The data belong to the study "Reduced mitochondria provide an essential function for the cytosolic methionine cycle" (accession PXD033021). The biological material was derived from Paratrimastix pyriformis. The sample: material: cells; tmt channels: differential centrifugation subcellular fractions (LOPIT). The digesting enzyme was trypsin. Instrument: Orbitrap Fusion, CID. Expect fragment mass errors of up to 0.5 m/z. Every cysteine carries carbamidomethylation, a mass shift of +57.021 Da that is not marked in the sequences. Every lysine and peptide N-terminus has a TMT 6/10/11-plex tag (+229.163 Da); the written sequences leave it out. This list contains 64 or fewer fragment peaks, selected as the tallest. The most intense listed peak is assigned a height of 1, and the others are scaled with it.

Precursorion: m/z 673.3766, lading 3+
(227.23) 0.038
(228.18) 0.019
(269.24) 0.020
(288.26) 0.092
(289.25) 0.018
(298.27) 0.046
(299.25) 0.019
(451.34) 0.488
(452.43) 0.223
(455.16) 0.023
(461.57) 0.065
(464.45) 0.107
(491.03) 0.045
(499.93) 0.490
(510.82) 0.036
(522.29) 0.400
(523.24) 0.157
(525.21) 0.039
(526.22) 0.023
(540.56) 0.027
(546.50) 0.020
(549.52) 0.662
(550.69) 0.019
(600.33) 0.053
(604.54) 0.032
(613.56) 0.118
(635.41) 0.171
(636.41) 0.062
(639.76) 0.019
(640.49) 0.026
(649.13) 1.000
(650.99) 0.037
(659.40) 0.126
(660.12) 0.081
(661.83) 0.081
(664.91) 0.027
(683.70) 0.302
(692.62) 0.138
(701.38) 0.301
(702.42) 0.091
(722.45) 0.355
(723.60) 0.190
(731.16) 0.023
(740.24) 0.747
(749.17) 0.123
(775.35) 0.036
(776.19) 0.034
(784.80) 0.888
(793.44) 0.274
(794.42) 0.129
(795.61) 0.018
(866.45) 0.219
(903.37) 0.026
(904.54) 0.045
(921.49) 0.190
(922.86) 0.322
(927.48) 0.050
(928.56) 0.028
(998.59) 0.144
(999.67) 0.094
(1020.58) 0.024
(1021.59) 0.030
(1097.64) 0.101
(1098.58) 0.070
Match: IEGATPEAVQASLAYLR (prob. 0.99)
Modified residues: only the fixed ones
Formula: C87[13C]4H149N22[15N]O28
Monoisotopic mass: 2017.1047 Da
Cleavages seen: 12 of 16
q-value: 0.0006
From protein: N-acetyl-D-glucosamine kinase (PAPYR_3371, A0ABQ8UPH5)
Protein positions: 186-202
Order not fixed by the main ion series: I1-A4, P6-E7
Fragment annotation:
- 288.26: y2
- 451.34: y3
- 464.45: b7++
- 499.93: b8++
- 510.82: y9++
- 522.29: y4
- 523.24: y4 iso1
- 549.52: b9++
- 600.33: b4
- 613.56: b10++
- 635.41: y5
- 636.41: y5 iso1
- 649.13: b11++
- 659.40: y12++
- 683.70: b12-H2O++
- 692.62: b12++
- 701.38: b5
- 702.42: b5 iso1
- 722.45: y6
- 723.60: y6 iso1
- 740.24: b13-H2O++
- 749.17: b13++
- 784.80: b14++
- 793.44: y7
- 794.42: y7 iso1
- 866.45: b15++
- 904.54: y8-NH3
- 921.49: y8
- 922.86: b16++
- 927.48: b7
- 928.56: b7 iso1
- 998.59: b8
- 999.67: b8 iso1
- 1020.58: y9
- 1097.64: b9
- 1098.58: b9 iso1